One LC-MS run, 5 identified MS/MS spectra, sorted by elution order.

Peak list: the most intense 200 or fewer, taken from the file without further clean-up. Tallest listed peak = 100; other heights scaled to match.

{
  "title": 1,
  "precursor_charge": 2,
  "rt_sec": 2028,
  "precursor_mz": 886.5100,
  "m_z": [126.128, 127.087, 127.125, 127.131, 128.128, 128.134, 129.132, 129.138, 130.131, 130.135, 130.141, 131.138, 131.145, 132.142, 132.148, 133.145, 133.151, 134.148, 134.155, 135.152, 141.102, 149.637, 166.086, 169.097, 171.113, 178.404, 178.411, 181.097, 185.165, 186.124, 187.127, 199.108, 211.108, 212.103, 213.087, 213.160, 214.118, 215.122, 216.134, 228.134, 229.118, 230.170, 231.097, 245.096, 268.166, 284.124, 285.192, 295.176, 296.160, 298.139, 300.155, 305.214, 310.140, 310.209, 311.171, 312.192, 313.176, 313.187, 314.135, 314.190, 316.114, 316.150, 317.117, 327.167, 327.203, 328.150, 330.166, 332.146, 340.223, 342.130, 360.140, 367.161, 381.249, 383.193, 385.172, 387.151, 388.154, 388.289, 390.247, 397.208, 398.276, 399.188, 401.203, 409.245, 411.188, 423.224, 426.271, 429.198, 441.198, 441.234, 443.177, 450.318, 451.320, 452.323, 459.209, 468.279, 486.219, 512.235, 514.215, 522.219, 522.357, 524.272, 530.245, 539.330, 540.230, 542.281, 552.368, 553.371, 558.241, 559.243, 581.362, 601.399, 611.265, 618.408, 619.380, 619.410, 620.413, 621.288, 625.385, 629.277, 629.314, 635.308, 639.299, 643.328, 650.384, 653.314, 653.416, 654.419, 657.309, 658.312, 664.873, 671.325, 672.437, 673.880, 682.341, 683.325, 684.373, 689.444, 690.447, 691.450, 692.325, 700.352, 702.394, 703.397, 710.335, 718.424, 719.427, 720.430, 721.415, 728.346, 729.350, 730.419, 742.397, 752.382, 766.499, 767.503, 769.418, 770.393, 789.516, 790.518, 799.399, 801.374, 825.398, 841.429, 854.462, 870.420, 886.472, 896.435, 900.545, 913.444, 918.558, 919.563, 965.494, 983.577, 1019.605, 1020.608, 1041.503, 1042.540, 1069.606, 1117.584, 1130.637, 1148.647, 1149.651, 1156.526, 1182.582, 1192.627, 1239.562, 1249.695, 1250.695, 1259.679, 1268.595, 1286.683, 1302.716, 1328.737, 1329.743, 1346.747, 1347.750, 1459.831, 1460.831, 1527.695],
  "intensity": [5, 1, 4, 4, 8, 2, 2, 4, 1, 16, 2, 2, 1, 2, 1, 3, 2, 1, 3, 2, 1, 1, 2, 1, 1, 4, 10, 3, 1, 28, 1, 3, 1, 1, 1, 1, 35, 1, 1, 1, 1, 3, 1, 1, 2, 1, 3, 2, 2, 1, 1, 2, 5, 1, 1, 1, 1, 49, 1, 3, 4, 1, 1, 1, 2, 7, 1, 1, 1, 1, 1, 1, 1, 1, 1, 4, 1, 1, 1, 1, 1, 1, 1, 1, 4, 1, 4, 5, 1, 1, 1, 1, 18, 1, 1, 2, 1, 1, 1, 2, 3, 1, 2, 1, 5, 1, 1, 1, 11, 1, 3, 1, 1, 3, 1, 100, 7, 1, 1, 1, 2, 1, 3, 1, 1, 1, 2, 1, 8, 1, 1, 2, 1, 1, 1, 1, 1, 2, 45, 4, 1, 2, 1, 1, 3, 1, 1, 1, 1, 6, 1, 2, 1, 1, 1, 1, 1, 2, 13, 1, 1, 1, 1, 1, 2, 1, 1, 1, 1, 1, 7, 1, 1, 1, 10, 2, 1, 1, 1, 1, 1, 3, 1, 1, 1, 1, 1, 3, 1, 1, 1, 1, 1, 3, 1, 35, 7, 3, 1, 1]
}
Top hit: NVVLPTETEVAPAK[+304.2071]
Est. probability: 99%
PTMs: a TMTpro tag on K14
Formula: C73[13C]7H135N17[15N]2O25
Bond coverage: 12 of 13
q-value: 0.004
Protein match: Microtubule-associated protein 4 (MAP4, P27816)
Fragment matches:
451.320 y1
522.357 y2
619.410 y3
690.447 y4
789.516 y5
918.558 y6
1019.605 y7
1148.647 y8
1249.695 y9
1346.747 y10
673.880 y10++
1459.831 y11
730.419 y11++
214.118 b2
313.187 b3
426.271 b4
854.462 b8
601.399 y3-H2O
672.437 y4-H2O
900.545 y6-H2O
1130.637 y8-H2O
1328.737 y10-H2O
664.873 y10-H2O++
721.415 y11-H2O++
295.176 b3-H2O
296.160 b3-NH3
409.245 b4-NH3
965.494 b9-H2O
186.124 a2
285.192 a3
398.276 a4
141.102 internal-AP-CO
169.097 internal-AP
171.113 internal-VA
181.097 internal-PT-H2O
185.165 internal-VL-CO
199.108 internal-PT
211.108 internal-EV-H2O
213.087 internal-TE-H2O
213.160 internal-VL
229.118 internal-EV
231.097 internal-TE
268.166 internal-VAP
300.155 internal-EVA
310.140 internal-PTE-H2O
312.192 internal-LPT
314.135 internal-TET-H2O
328.150 internal-PTE
330.166 internal-TEV
332.146 internal-TET
342.130 internal-ETE-H2O
360.140 internal-ETE
397.208 internal-EVAP
401.203 internal-TEVA
429.198 internal-PTET
441.234 internal-LPTE
459.209 internal-ETEV
558.241 internal-PTETE
657.309 internal-PTETEV
305.214 intact tag
126.128 tag reporter
127.125 tag reporter
127.131 tag reporter
128.128 tag reporter
128.134 tag reporter
129.132 tag reporter
129.138 tag reporter
130.131 tag reporter
130.135 tag reporter
130.141 tag reporter
131.138 tag reporter
131.145 tag reporter
132.142 tag reporter
132.148 tag reporter
133.145 tag reporter
133.151 tag reporter
134.148 tag reporter
134.155 tag reporter
135.152 tag reporter
187.127 a2 M+1
215.122 b2 M+1
314.190 b3 M+1
452.323 y1 M+1
559.243 internal-PTETE M+1
620.413 y3 M+1
658.312 internal-PTETEV M+1
691.450 y4 M+1
790.518 y5 M+1
919.563 y6 M+1
1020.608 y7 M+1
1149.651 y8 M+1
1250.695 y9 M+1
1329.743 y10-H2O M+1
1347.750 y10 M+1
1460.831 y11 M+1

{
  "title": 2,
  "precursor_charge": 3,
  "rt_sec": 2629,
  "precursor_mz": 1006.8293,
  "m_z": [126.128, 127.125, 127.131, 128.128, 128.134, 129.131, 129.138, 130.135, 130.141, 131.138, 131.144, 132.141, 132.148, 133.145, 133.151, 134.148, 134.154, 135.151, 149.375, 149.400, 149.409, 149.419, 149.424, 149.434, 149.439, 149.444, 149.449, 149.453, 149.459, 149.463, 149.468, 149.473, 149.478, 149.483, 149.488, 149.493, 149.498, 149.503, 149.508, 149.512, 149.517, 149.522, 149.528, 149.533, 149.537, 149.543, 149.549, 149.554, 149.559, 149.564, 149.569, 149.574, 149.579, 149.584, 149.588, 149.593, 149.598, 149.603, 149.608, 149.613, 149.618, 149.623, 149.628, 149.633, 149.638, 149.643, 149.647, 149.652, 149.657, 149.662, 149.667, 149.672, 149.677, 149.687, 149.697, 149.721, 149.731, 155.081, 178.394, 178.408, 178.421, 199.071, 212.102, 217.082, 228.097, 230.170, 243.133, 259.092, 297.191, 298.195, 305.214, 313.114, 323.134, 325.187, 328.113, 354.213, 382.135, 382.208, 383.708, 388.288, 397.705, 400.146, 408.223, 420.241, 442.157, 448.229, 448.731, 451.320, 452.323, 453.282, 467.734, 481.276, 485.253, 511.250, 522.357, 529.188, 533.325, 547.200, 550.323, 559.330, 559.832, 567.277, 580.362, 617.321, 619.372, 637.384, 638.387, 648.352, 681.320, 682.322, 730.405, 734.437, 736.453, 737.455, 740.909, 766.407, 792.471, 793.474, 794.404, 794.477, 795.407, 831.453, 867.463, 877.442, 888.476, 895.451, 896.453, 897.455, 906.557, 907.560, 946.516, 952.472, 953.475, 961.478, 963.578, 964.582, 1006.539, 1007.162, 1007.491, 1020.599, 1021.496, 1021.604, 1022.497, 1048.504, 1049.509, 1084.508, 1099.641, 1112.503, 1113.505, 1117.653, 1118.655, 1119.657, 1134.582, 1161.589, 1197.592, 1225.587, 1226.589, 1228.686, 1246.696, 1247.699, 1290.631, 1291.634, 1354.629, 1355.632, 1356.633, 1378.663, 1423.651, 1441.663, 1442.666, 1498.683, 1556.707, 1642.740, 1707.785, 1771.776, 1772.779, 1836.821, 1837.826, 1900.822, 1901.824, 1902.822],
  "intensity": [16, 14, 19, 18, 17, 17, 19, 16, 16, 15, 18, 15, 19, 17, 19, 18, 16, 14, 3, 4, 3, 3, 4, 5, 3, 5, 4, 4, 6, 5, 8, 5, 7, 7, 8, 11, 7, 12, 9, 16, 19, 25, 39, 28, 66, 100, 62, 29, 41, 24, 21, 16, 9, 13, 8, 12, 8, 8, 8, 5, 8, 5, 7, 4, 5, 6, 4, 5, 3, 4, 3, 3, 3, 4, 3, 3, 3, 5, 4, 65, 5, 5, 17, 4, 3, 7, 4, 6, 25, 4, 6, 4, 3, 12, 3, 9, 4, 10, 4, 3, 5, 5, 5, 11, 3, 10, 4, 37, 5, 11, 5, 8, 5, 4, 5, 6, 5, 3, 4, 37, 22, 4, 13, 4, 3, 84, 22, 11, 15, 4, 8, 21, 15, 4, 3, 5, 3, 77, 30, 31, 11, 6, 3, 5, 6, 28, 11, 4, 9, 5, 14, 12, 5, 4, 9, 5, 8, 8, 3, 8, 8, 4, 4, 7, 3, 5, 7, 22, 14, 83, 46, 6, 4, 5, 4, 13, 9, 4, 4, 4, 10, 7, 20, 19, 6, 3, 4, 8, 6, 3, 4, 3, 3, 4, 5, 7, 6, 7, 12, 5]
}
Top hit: [+304.2071]-DM[+15.9949]NLTGC[+57.0215]LESGGSEEPGGIGVGEK[+304.2071] via the M+1 peak
Est. probability: 99%
PTMs: a TMTpro tag on the N-terminus, oxidation on M2, carbamidomethylation on C7 and a TMTpro tag on K24
Formula: C112[13C]14H207N29[15N]4O47S2
Bond coverage: 22 of 23
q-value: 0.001
Protein match: 182 kDa tankyrase-1-binding protein (TNKS1BP1, Q9C0C2)
Fragment matches:
451.320 y1
580.362 y2
637.384 y3
736.453 y4
793.474 y5
906.557 y6
963.578 y7
1020.599 y8
1117.653 y9
559.330 y9++
1246.696 y10
420.241 b1
567.277 b2
681.320 b3
794.404 b4
895.451 b5
952.472 b6
1112.503 b7
1225.587 b8
1354.629 b9
1441.663 b10
1498.683 b11
1642.740 b13
1771.776 b14
1900.822 b15
619.372 y3-H2O
1099.641 y9-H2O
550.323 y9-H2O++
1228.686 y10-H2O
617.321 b3-CH4SO
730.405 b4-CH4SO
831.453 b5-CH4SO
877.442 b5-H2O
888.476 b6-CH4SO
1048.504 b7-CH4SO
1161.589 b8-CH4SO
1290.631 b9-CH4SO
1423.651 b10-H2O
1707.785 b14-CH4SO
1836.821 b15-CH4SO
766.407 a4
1084.508 a7
1197.592 a8
212.102 internal-PGG
325.187 internal-PGGI
382.208 internal-PGGIG
481.276 internal-PGGIGV
305.214 intact tag
126.128 tag reporter
127.125 tag reporter
127.131 tag reporter
128.128 tag reporter
128.134 tag reporter
129.131 tag reporter
129.138 tag reporter
130.135 tag reporter
130.141 tag reporter
131.138 tag reporter
131.144 tag reporter
132.141 tag reporter
132.148 tag reporter
133.145 tag reporter
133.151 tag reporter
134.148 tag reporter
134.154 tag reporter
135.151 tag reporter
452.323 y1 M+1
559.832 y9++ M+1
638.387 y3 M+1
682.322 b3 M+1
737.455 y4 M+1
794.477 y5 M+1
795.407 b4 M+1
896.453 b5 M+1
897.455 b5 M+2
907.560 y6 M+1
953.475 b6 M+1
964.582 y7 M+1
1021.604 y8 M+1
1049.509 b7-CH4SO M+1
1113.505 b7 M+1
1118.655 y9 M+1
1119.657 y9 M+2
1226.589 b8 M+1
1247.699 y10 M+1
1291.634 b9-CH4SO M+1
1355.632 b9 M+1
1356.633 b9 M+2
1442.666 b10 M+1
1772.779 b14 M+1
1837.826 b15-CH4SO M+1
1901.824 b15 M+1
1902.822 b15 M+2

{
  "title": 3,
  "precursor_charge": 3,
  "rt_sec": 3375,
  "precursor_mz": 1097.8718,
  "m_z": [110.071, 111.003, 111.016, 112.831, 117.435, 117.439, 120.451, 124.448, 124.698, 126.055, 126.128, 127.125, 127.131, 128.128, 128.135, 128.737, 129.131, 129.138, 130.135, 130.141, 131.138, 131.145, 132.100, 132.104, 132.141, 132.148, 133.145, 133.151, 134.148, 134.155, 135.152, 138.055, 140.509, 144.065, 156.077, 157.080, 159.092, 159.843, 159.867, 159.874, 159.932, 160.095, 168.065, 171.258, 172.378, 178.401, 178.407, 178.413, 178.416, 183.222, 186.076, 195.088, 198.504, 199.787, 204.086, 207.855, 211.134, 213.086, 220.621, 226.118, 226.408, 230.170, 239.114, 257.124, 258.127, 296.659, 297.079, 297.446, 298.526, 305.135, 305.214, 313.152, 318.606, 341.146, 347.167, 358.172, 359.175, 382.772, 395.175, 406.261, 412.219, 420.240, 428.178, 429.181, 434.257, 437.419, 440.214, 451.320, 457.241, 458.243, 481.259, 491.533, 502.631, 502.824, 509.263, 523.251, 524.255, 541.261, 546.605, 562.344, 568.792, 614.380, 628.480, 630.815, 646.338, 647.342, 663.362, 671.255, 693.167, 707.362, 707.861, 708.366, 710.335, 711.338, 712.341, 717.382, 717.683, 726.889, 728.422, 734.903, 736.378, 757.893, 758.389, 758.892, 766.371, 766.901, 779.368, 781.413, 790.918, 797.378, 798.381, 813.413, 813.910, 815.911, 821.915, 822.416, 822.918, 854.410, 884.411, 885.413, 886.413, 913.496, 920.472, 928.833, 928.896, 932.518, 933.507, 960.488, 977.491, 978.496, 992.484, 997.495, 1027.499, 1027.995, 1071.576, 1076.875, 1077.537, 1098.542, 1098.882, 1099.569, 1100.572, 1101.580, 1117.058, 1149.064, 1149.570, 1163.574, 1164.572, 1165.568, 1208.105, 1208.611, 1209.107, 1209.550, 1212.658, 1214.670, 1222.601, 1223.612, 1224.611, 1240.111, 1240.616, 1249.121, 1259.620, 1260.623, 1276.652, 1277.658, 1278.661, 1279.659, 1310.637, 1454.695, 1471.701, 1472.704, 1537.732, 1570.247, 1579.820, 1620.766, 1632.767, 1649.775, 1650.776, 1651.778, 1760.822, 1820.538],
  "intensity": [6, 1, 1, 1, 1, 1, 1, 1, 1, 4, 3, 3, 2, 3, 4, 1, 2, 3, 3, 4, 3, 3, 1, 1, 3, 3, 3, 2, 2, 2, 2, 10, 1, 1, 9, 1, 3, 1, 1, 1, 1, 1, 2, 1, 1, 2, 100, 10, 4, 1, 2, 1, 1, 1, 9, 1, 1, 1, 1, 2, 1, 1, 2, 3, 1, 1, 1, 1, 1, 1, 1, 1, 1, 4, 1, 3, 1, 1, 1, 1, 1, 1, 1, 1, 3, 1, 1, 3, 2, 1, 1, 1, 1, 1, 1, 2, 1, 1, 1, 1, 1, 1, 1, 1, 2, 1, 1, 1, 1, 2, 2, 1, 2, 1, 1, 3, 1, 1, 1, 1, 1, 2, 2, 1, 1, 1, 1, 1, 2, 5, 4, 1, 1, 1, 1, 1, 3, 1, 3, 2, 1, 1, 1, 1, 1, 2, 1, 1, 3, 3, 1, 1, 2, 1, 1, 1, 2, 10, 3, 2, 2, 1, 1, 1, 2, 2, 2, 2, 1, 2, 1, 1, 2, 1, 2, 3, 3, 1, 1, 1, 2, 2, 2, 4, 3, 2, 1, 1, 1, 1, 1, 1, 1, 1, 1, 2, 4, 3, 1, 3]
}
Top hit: [+304.2071]-EM[+15.9949]EPLGWIHTQPNESPQLSPQDVTTH
Est. probability: 99%
PTMs: a TMTpro tag on the N-terminus and oxidation on M2
Formula: C137[13C]7H220N36[15N]2O48S
Bond coverage: 16 of 25
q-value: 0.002
Protein match: Pre-mRNA-processing-splicing factor 8 (PRPF8, Q6P2Q9)
Specificity: one end was not made by the enzyme
Fragment matches:
156.077 y1
257.124 y2
358.172 y3
457.241 y4
797.378 y7
884.411 y8
997.495 y9
1222.601 y11
1649.775 y15
434.257 b1
710.335 b3
920.472 b5
977.491 b6
1163.574 b7
1276.652 b8
707.362 b9++
821.915 b11++
239.114 y2-H2O
779.368 y7-H2O
1760.822 y16-NH3
646.338 b3-CH4SO
913.496 b6-CH4SO
1099.569 b7-CH4SO
1212.658 b8-CH4SO
406.261 a1
313.152 internal-SPQ
341.146 internal-PNE
428.178 internal-PNES
440.214 internal-PQDV
541.261 internal-PQDVT
110.071 imm H
159.092 imm W
305.214 intact tag
126.128 tag reporter
127.125 tag reporter
127.131 tag reporter
128.128 tag reporter
128.135 tag reporter
129.131 tag reporter
129.138 tag reporter
130.135 tag reporter
130.141 tag reporter
131.138 tag reporter
131.145 tag reporter
132.141 tag reporter
132.148 tag reporter
133.145 tag reporter
133.151 tag reporter
134.148 tag reporter
134.155 tag reporter
135.152 tag reporter
157.080 y1 M+1
258.127 y2 M+1
359.175 y3 M+1
458.243 y4 M+1
647.342 b3-CH4SO M+1
707.861 b9++ M+1
708.366 b9++ M+2
711.338 b3 M+1
798.381 y7 M+1
822.416 b11++ M+1
822.918 b11++ M+2
885.413 y8 M+1
886.413 y8 M+2
978.496 b6 M+1
1100.572 b7-CH4SO M+1
1101.580 b7-CH4SO M+2
1164.572 b7 M+1
1165.568 b7 M+2
1223.612 y11 M+1
1224.611 y11 M+2
1277.658 b8 M+1
1278.661 b8 M+2
1279.659 b8 M+3

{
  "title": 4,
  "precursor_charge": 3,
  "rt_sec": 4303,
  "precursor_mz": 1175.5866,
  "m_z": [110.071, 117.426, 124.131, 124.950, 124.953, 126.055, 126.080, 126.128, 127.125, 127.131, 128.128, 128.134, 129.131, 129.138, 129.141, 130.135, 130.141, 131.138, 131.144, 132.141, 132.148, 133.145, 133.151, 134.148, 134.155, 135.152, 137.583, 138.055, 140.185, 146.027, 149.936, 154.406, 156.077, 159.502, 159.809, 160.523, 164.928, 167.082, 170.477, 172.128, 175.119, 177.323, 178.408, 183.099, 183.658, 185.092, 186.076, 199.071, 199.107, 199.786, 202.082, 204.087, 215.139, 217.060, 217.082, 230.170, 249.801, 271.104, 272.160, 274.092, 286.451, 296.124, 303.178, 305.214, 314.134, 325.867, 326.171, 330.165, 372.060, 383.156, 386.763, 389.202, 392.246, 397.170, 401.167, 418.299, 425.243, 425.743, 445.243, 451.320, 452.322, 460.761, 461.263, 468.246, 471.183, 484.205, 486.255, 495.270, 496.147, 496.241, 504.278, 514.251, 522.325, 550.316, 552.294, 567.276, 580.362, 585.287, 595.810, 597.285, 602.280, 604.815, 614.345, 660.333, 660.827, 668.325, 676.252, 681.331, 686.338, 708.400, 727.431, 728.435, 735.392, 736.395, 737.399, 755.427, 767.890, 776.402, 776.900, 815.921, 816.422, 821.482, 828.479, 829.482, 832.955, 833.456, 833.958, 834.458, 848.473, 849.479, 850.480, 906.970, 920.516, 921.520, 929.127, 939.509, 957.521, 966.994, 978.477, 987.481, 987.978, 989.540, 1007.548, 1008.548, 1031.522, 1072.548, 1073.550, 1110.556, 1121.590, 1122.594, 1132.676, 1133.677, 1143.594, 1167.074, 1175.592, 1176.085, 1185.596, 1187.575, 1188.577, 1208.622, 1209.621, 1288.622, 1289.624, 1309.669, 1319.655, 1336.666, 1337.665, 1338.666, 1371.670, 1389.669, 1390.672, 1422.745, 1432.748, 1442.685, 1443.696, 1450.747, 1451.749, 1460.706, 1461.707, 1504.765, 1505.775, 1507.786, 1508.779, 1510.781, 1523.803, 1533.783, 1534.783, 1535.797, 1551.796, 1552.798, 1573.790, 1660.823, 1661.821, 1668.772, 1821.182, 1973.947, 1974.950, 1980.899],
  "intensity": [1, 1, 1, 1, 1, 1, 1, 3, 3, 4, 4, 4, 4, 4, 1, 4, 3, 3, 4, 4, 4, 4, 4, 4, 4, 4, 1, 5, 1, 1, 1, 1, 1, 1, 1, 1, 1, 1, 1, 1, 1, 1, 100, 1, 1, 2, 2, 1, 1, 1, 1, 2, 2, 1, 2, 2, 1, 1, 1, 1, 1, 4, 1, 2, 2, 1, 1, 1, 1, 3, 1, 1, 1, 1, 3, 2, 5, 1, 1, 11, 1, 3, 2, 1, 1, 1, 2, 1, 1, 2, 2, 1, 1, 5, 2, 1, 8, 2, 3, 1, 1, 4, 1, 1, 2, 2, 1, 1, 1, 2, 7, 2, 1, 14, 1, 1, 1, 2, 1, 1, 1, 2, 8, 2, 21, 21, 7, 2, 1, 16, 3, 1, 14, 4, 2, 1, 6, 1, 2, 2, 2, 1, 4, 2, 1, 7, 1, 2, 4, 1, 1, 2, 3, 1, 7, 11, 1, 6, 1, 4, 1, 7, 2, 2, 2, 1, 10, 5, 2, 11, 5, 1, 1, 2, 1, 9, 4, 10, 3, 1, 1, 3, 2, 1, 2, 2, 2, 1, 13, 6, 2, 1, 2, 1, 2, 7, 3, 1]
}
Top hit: [+304.2071]-SGTWIASNSELTPSESLATTDDETFEK[+304.2071]
Est. probability: 99%
PTMs: a TMTpro tag on the N-terminus and a TMTpro tag on K27
Formula: C140[13C]14H240N32[15N]4O57
Bond coverage: 23 of 26
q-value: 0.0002
Protein match: Pericentriolar material 1 protein (PCM1, Q15154)
Specificity: one end was not made by the enzyme
Fragment matches:
451.320 y1
580.362 y2
727.431 y3
828.479 y4
957.521 y5
1072.548 y6
1187.575 y7
1288.622 y8
1389.669 y9
1460.706 y10
1573.790 y11
1660.823 y12
1973.947 y15
987.481 y15++
392.246 b1
550.316 b3
736.395 b4
849.479 b5
920.516 b6
1007.548 b7
1121.590 b8
1208.622 b9
1337.665 b10
1450.747 b11
1551.796 b12
939.509 y5-H2O
585.287 y7-H2O++
1371.670 y9-H2O
686.338 y9-H2O++
1442.685 y10-H2O
978.477 y15-H2O++
989.540 b7-H2O
1319.655 b10-H2O
1432.748 b11-H2O
1533.783 b12-H2O
522.325 a3
708.400 a4
821.482 a5
1309.669 a10
1523.803 a12
1175.592 precursor+++
167.082 internal-PS-H2O
185.092 internal-PS
199.071 internal-SE-H2O
199.107 internal-TP
202.082 internal-SN
215.139 internal-LT
217.082 internal-SE
272.160 internal-IAS
296.124 internal-PSE-H2O
314.134 internal-PSE
330.165 internal-SEL
401.167 internal-PSES
514.251 internal-PSESL
305.214 intact tag
126.128 tag reporter
127.125 tag reporter
127.131 tag reporter
128.128 tag reporter
128.134 tag reporter
129.131 tag reporter
129.138 tag reporter
129.141 tag reporter
130.135 tag reporter
130.141 tag reporter
131.138 tag reporter
131.144 tag reporter
132.141 tag reporter
132.148 tag reporter
133.145 tag reporter
133.151 tag reporter
134.148 tag reporter
134.155 tag reporter
135.152 tag reporter
452.322 y1 M+1
728.435 y3 M+1
737.399 b4 M+1
829.482 y4 M+1
850.480 b5 M+1
921.520 b6 M+1
987.978 y15++ M+1
1008.548 b7 M+1
1073.550 y6 M+1
1122.594 b8 M+1
1188.577 y7 M+1
1209.621 b9 M+1
1289.624 y8 M+1
1338.666 b10 M+1
1390.672 y9 M+1
1443.696 y10-H2O M+1
1451.749 b11 M+1
1461.707 y10 M+1
1534.783 b12-H2O M+1
1535.797 b12-H2O M+2
1552.798 b12 M+1
1661.821 y12 M+1
1974.950 y15 M+1

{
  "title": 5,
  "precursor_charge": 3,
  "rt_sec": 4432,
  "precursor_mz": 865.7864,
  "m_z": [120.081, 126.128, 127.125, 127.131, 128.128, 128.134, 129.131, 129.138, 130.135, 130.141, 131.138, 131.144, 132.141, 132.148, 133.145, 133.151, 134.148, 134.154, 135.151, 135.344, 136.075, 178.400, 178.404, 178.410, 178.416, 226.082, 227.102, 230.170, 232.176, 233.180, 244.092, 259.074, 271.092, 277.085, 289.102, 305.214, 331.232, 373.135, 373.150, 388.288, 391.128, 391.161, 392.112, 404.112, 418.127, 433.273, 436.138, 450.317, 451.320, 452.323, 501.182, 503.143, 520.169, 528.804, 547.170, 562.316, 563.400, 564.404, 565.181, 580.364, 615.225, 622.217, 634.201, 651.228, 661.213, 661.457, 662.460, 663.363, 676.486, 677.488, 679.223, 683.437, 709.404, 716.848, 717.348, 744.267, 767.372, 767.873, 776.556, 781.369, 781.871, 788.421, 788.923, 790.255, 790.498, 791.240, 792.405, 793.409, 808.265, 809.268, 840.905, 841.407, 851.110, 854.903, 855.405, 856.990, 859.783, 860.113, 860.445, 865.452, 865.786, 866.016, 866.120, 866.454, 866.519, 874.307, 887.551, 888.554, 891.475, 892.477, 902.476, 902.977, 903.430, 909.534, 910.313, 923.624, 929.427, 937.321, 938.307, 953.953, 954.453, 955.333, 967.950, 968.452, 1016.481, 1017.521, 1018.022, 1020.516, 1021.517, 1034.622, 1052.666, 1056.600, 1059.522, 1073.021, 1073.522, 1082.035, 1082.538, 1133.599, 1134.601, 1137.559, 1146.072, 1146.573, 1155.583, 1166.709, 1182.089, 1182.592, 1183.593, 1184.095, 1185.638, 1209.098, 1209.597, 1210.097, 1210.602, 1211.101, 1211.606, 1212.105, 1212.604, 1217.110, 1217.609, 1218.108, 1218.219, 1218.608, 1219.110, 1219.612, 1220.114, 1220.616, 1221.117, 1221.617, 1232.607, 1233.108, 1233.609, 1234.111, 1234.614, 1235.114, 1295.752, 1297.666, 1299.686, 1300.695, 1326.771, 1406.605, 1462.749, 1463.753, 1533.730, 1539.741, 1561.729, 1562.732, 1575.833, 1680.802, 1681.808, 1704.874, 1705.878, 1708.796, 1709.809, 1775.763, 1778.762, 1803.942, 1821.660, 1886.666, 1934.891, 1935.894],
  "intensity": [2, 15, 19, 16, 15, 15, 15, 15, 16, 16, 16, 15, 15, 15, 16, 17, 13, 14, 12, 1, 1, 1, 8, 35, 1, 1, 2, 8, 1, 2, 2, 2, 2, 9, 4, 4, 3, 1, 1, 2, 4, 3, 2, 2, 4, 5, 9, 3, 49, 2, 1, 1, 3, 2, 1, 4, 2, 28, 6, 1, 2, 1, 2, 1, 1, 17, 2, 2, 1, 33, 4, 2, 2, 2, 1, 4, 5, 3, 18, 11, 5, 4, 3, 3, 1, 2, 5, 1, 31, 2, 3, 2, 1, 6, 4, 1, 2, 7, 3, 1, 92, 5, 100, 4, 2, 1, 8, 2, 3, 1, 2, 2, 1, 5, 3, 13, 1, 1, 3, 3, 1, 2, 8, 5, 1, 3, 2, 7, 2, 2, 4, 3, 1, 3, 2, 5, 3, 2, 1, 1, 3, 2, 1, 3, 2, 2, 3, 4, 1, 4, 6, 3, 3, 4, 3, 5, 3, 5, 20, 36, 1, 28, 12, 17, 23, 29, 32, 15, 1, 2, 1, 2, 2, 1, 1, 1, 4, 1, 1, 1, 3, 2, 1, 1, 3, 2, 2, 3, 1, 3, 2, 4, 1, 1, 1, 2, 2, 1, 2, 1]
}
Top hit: [+304.2071]-QETEVELYNEFPEPIK[+304.2071] with a sodium ion in place of a proton (+21.982 Da) (unlocalised)
Est. probability: 90%
Protein match: Ras-related protein Rab-7a (RAB7A, P51149)
Fragment matches:
451.320 y1
564.404 y2
661.457 y3
331.232 y3++
790.498 y4
887.551 y5
1034.622 y6
1185.638 y7
1299.686 y8
1462.749 y9
1575.833 y10
788.421 y10++
1704.874 y11
1803.942 y12
902.476 y12++
1017.521 y14++
1082.035 y15++
433.273 b1
562.316 b2
663.363 b3
792.405 b4
891.475 b5
1020.516 b6
1133.599 b7
1561.729 b10
1708.796 b11
1934.891 b13
1533.730 a10
1680.802 a11
859.783 precursor-H2O+++
860.113 precursor-NH3+++
865.786 precursor+++
120.081 imm F
136.075 imm Y
305.214 intact tag
126.128 tag reporter
127.125 tag reporter
127.131 tag reporter
128.128 tag reporter
128.134 tag reporter
129.131 tag reporter
129.138 tag reporter
130.135 tag reporter
130.141 tag reporter
131.138 tag reporter
131.144 tag reporter
132.141 tag reporter
132.148 tag reporter
133.145 tag reporter
133.151 tag reporter
134.148 tag reporter
134.154 tag reporter
135.151 tag reporter
452.323 y1 M+1
662.460 y3 M+1
788.923 y10++ M+1
793.409 b4 M+1
860.445 precursor-NH3+++ M+1
866.120 precursor+++ M+1
866.454 precursor+++ M+2
888.554 y5 M+1
892.477 b5 M+1
902.977 y12++ M+1
1018.022 y14++ M+1
1021.517 b6 M+1
1082.538 y15++ M+1
1134.601 b7 M+1
1300.695 y8 M+1
1463.753 y9 M+1
1562.732 b10 M+1
1681.808 a11 M+1
1705.878 y11 M+1
1709.809 b11 M+1
1935.894 b13 M+1

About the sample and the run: The biological source of the sample is Homo sapiens. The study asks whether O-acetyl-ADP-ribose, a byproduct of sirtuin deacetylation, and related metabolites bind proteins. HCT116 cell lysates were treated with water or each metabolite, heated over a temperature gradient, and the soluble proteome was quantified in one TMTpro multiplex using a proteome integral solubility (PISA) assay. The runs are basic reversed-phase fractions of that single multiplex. HCT116 NP-40 lysates treated 30 min with 1 mM metabolite or water, heated 48-58 °C, soluble fraction pooled, SP3 trypsin/LysC digestion, TMTpro labelling, basic RP fractionation (12 fractions), nanoLC-MS/MS on Orbitrap Fusion Lumos, HCD MS2. Enzymatic digestion was performed using trypsin. Data were collected with HCD fragmentation on Orbitrap Fusion Lumos.